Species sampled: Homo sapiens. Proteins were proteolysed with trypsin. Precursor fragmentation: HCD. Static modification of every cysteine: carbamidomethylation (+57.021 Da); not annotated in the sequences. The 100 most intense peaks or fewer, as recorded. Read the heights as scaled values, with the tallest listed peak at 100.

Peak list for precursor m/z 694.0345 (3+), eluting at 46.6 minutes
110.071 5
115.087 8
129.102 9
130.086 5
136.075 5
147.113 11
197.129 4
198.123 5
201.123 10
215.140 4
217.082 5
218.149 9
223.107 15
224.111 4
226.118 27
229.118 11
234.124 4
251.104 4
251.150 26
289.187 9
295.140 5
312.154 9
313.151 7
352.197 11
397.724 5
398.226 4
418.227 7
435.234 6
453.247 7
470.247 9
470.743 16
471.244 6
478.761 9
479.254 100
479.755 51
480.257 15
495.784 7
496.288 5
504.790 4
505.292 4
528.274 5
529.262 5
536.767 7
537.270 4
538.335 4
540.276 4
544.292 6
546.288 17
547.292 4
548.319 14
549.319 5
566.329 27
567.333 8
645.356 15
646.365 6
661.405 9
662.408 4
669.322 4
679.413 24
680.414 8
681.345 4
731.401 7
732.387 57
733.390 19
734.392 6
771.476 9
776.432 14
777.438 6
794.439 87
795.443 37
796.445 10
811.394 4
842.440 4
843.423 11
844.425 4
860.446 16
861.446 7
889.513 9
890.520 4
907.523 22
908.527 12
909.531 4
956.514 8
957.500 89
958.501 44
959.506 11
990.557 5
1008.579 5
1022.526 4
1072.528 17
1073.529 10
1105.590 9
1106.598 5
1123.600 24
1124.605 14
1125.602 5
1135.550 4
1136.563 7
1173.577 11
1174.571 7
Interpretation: LHTTLLDITDPQSVQQ(+0.98)AAK (confidence 0.98)
Modified residues: deamidation on Q16 | Chemical formula: C90H150N24O32 | Calculated mass: 2079.0848 Da | Matched intensity: 91% | Bond coverage: 17 of 18 | Protein: Retinol dehydrogenase 5 (RDH5, Q92781) | Residues: 76-94 | Measured neutral mass: 2079.082 Da
Matched peaks:
y9++: 479.254
y9: 957.500
b7: 794.439
y7: 732.387
y9++ M+1: 479.755
y9 M+1: 958.501
b7 M+1: 795.443
internal PQ: 226.118
b5: 566.329
b2: 251.150
b6: 679.413
b10: 1123.600
b8: 907.523
y7 M+1: 733.390
y5: 546.288
y10: 1072.528
y8: 860.446
y9-NH3++: 470.743
y9++ M+2: 480.257
y6: 645.356
b5-H2O: 548.319
b7-H2O: 776.432
b10 M+1: 1124.605
b8 M+1: 908.527
internal LD: 229.118
y1: 147.113
y8-NH3: 843.423
y11: 1173.577
b3: 352.197
y9 M+2: 959.506
y2-NH3: 201.123
y10 M+1: 1073.529
b7 M+2: 796.445
y9-H2O++: 470.247
b8-H2O: 889.513
y3: 289.187
y1-H2O: 129.102
b6-H2O: 661.405
y2: 218.149
b10-H2O: 1105.590
b5 M+1: 567.333
b6 M+1: 680.414
y4: 418.227
y8 M+1: 861.446
b9-H2O++: 495.784
y11 M+1: 1174.571
b4: 453.247
internal PQS: 313.151
y10++: 536.767
b7-H2O M+1: 777.438
b4-H2O: 435.234
y9-NH3++ M+1: 471.244
y7 M+2: 734.392
imm(H): 110.071
internal PQ-CO: 198.123
b7++: 397.724
b9-H2O: 990.557
y1-NH3: 130.086
b9-H2O++ M+1: 496.288
internal TD: 217.082
b9: 1008.579
b10-H2O M+1: 1106.598
y5-NH3: 529.262
b10 M+2: 1125.602
b5-H2O M+1: 549.319
internal PQS-H2O: 295.140
a5: 538.335
y5 M+1: 547.292
internal PQSVQ: 540.276
b9++ M+1: 505.292
y8-H2O: 842.440
internal PQSVQQ(+0.98): 669.322
internal TL: 215.140
b8-H2O M+1: 890.520
b7++ M+1: 398.226
y10++ M+1: 537.270
y8-NH3 M+1: 844.425
internal TL-H2O: 197.129
b8 M+2: 909.531
b6-H2O M+1: 662.408
b9++: 504.790